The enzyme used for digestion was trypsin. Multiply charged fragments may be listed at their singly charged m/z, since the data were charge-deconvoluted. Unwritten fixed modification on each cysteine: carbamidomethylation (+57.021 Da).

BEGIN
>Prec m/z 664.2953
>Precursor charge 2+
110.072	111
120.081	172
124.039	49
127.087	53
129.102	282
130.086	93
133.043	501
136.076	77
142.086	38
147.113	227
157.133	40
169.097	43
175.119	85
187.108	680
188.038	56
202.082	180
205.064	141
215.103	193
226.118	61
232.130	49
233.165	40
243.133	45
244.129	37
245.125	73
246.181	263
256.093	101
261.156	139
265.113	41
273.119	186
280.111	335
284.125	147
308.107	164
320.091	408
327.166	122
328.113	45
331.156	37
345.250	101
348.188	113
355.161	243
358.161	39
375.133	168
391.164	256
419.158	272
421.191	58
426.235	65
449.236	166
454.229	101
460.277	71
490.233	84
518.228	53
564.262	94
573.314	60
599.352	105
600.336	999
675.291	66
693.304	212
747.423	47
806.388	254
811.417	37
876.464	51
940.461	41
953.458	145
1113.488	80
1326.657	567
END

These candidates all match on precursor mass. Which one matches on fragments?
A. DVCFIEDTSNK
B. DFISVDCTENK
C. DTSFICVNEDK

DVCFIEDTSNK, choice A.

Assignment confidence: confident, 99%
Peaks accounted for: y1 at 147.113, y2 at 261.156, y3 at 348.188, y4 at 449.236, y5 at 564.262, y6 at 693.304, y7 at 806.388, y8 at 953.458, y9 at 1113.488, b2 at 215.103, b3 at 375.133, y1-H2O at 129.102, y1-NH3 at 130.086, y2-NH3 at 244.129, y6-H2O at 675.291, a2 at 187.108, internal-IED at 358.161, internal-CFI at 421.191, F immonium at 120.081, C(cam) immonium at 133.043